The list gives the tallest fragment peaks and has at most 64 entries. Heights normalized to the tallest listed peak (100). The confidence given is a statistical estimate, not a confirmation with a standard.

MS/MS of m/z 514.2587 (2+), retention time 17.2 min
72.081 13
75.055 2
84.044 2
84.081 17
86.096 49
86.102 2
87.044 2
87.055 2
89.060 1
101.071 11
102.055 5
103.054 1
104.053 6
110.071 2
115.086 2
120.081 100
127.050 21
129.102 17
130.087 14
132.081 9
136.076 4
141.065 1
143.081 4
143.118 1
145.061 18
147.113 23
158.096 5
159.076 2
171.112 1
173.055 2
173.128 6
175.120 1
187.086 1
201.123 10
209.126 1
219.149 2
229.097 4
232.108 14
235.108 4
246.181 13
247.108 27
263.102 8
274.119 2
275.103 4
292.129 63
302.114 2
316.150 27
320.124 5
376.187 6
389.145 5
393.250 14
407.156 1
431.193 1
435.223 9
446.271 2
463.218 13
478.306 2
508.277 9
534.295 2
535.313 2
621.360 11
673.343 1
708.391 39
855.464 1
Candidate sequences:
1. (+57.02)-DFSLDFVK [80%]
2. D(+57.02)FSLDFVK [10%]
From protein: Elongation factor Ts (tsf, P55975)
Position in protein: 204-211
Neutral mass: 1026.503 Da
Identified fragments for the leading candidate: 72.081 = V immonium, 84.081 = K-NH3 immonium, 86.096 = L/I immonium, 120.081 = F immonium, 129.102 = y1-H2O, 130.087 = y1-NH3, 145.061 = a1, 147.113 = y1, 173.055 = b1, 173.128 = internal SL-CO, 201.123 = internal SL, 235.108 = internal FS, 246.181 = y2, 263.102 = internal DF, 292.129 = a2, 302.114 = b2-H2O, 316.150 = internal SLD, 320.124 = b2, 376.187 = internal LDF, 389.145 = b3-H2O, 393.250 = y3, 407.156 = b3, 463.218 = internal FSLD, 508.277 = y4, 621.360 = y5, 708.391 = y6, 855.464 = y7

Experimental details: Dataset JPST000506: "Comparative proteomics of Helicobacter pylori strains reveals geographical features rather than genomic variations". Recorded for this sample: organism: Helicobacter pylori. The digesting enzyme was trypsin.